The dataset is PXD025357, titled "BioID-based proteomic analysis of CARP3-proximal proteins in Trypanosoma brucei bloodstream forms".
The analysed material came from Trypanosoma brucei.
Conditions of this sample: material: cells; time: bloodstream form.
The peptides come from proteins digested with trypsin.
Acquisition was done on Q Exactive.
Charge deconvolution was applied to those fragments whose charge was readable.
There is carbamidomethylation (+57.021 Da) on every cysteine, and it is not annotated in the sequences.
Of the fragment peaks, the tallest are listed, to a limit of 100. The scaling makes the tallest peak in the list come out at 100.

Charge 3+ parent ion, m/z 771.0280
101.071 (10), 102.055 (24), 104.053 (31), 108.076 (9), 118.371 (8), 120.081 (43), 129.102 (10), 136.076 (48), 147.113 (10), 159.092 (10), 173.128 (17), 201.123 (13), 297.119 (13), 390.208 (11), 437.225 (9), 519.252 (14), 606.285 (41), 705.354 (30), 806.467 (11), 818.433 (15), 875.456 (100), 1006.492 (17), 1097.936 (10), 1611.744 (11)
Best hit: NNFDTPTAMEAIMGLVSETNR
Est. probability: 0.90
Elemental formula: C96H155N27O35S2 | Calculated monoisotopic mass: 2310.0620 Da | Precursor mass error: +0.1 ppm | Cleavages seen: 7 of 20 | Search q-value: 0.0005 | Neutral mass: 2310.062 Da
Peak annotations:
m/z 102.055: imm. E
m/z 104.053: imm. M
m/z 120.081: imm. F
m/z 390.208: y3
m/z 519.252: y4
m/z 606.285: y5
m/z 705.354: y6
m/z 818.433: y7
m/z 875.456: y8
m/z 1006.492: y9